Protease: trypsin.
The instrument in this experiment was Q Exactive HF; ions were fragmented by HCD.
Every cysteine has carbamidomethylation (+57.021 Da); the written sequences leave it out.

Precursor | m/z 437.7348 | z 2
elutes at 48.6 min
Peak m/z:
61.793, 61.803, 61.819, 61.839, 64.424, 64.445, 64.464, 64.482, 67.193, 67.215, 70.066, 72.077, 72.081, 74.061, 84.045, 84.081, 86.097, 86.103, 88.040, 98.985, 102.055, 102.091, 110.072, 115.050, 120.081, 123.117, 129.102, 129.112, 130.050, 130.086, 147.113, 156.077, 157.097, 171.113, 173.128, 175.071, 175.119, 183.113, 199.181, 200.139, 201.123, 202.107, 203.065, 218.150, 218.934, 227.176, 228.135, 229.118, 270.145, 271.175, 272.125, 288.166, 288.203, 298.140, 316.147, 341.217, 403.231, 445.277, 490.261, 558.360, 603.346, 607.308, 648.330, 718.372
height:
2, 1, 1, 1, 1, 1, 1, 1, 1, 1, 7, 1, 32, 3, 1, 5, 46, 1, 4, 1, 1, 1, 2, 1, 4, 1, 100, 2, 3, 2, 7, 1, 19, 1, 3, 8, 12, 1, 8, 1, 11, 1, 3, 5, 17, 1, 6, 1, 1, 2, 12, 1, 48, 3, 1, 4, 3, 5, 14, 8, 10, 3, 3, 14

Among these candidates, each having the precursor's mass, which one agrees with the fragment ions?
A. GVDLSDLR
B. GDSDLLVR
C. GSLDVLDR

Final answer: A, GVDLSDLR. Matches (b and y ions) = 8 for A, 1 for B and 2 for C.

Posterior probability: 99%
Labelled peaks: 175.119 -> y1; 288.203 -> y2; 403.231 -> y3; 490.261 -> y4; 603.346 -> y5; 718.372 -> y6; 157.097 -> b2; 272.125 -> b3; 271.175 -> y2-NH3; 129.102 -> a2; 173.128 -> int LS-CO; 175.071 -> int SD-CO; 183.113 -> int LS-H2O; 201.123 -> int LS; 203.065 -> int SD; 229.118 -> int DL; 72.081 -> Imm-V; 86.097 -> Imm-L/I; 88.040 -> Imm-D; 129.112 -> Imm-R